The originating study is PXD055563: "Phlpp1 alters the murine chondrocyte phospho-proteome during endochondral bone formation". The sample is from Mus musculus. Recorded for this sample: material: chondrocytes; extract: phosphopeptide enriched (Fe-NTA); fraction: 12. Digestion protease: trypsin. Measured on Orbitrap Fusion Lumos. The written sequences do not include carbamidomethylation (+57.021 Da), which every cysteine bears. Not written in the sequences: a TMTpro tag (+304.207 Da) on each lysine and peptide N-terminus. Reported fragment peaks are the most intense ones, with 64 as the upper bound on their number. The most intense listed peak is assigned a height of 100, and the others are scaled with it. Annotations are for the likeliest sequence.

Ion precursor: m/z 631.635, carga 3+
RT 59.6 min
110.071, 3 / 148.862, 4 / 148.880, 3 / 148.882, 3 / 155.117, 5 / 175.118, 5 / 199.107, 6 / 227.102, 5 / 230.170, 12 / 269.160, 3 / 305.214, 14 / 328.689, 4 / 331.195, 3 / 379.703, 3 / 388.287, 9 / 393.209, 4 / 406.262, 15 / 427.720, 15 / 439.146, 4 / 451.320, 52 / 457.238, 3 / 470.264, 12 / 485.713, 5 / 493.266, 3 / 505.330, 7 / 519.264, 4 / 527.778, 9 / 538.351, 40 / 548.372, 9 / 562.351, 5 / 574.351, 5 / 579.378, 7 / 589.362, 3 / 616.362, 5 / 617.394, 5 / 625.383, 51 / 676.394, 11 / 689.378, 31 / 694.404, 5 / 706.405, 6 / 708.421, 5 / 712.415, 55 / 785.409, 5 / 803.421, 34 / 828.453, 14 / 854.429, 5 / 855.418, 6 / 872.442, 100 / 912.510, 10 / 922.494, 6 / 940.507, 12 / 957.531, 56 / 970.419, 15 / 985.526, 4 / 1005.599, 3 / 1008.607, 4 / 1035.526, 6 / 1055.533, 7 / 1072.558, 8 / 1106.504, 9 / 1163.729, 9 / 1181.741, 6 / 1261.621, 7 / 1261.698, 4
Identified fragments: 305.21 (intact tag); 406.26 (b1); 451.32 (y1); 505.33 (b2); 538.35 (y2); 574.35 (b3-H3PO4); 625.38 (y3); 689.38 (b4-H3PO4); 694.40 (y4-H2O); 712.42 (y4); 803.42 (b5-H3PO4); 970.42 (b6-H3PO4)
Possible peptides: {"TVS[Phospho]DNS[Phospho]LSSSK": 0.99}
Formula: C60[13C]14H129N15[15N]4O33P2
Intensity explained: 41%
Backbone bonds with an ion: 6 of 10
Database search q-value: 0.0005
Source protein: Formin-binding protein 1 (Fnbp1, Q80TY0)
Location: 294-304
Measured neutral mass: 1891.883 Da